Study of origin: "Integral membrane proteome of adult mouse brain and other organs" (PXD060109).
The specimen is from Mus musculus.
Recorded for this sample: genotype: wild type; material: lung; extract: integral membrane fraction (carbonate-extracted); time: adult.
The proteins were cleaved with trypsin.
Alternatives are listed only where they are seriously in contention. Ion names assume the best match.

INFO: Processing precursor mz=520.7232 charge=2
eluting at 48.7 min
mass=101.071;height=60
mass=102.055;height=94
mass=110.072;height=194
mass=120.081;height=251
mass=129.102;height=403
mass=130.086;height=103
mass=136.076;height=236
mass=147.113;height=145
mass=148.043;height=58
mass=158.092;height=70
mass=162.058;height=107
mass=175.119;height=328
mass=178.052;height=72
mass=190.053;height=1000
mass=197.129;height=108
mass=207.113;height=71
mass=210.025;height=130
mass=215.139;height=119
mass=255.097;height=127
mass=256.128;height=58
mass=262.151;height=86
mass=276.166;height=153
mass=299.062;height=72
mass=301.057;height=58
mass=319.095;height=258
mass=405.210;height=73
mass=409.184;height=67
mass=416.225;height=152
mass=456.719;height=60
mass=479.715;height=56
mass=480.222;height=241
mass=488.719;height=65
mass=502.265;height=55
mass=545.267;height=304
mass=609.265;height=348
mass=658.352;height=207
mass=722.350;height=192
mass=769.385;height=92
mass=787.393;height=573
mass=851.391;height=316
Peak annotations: 175.119 = y1 +R, 262.151 = y2 +S, 409.184 = y3 +M[Oxidation], 480.222 = y4 +A, 609.265 = y5 +E, 722.350 = y6 +L, 851.391 = y7 +E, 190.053 = b1 +[Acetyl]-M[Oxidation], 319.095 = b2 +E, 158.092 = y1-NH3, 416.225 = y4-CH4SO, 545.267 = y5-CH4SO, 658.352 = y6-CH4SO, 787.393 = y7-CH4SO, 255.097 = b2-CH4SO, 162.058 = a1, 488.719 = precursor-CH4SO++, 102.055 = Imm-E
First choice: [Acetyl]-M[Oxidation]ELEAM[Oxidation]SR, probability 0.99
PTMs: acetylation on the N-terminus, oxidation on M1 and oxidation on M6; Molecular formula: C40H69N11O17S2; Calculated monoisotopic mass: 1039.4314 Da; Error: +0.4 ppm; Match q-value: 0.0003; Source protein: Dolichyl-diphosphooligosaccharide--protein glycosyltransferase subunit TMEM258 (Tmem258, P61166); Species: Mus musculus; Neutral mass: 1039.432 Da